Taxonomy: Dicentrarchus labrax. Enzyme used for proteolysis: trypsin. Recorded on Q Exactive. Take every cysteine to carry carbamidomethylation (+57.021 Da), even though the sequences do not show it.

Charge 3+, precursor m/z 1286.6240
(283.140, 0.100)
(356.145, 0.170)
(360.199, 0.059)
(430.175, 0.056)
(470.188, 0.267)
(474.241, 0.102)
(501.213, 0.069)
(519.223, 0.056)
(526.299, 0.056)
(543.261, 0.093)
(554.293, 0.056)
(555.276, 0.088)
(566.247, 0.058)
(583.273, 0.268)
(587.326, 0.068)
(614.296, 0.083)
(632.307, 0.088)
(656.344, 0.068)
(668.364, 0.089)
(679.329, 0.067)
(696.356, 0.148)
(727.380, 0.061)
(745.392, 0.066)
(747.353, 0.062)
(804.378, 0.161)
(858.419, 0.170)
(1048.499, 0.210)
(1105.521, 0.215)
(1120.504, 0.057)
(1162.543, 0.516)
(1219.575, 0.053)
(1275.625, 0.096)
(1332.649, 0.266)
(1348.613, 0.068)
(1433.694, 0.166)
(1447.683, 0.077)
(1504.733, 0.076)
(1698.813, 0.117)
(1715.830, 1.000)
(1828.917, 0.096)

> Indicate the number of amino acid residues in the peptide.
37 residues.

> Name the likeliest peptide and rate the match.
ASATGMILMDEVEVPEENLLPNATGLGGPFGCLNNAR (confidence 99%)

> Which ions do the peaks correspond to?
[(360.199, "y3+"), (474.241, "y4+"), (587.326, "y5+"), (747.353, "y6+"), (804.378, "y7+"), (1048.499, "y9+"), (1105.521, "y10+"), (1162.543, "y11+"), (1275.625, "y12+"), (1332.649, "y13+"), (1433.694, "y14+"), (1504.733, "y15+"), (1715.830, "y17+"), (858.419, "y17++"), (1828.917, "y18+"), (519.223, "b6+"), (632.307, "b7+"), (745.392, "b8+"), (1120.504, "b11+"), (1219.575, "b12+"), (1348.613, "b13+"), (1447.683, "b14+"), (1698.813, "y17-NH3+"), (501.213, "b6-H2O+"), (614.296, "b7-H2O+"), (727.380, "b8-H2O+"), (283.140, "internal PNA"), (356.145, "internal PEE"), (470.188, "internal PEEN"), (554.293, "internal PNATGL"), (583.273, "internal PEENL"), (696.356, "internal PEENLL")]

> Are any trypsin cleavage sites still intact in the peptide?
None present.

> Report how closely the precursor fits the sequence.
Calc. m/z 1286.6217, error +1.8 ppm.

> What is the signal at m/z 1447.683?
That's b14+ at m/z 1447.683, in other words the first 14 residues (ASATGMILMDEVEV), charge 1+.

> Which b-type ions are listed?
b6, b7, b8, b11, b12, b13 and b14.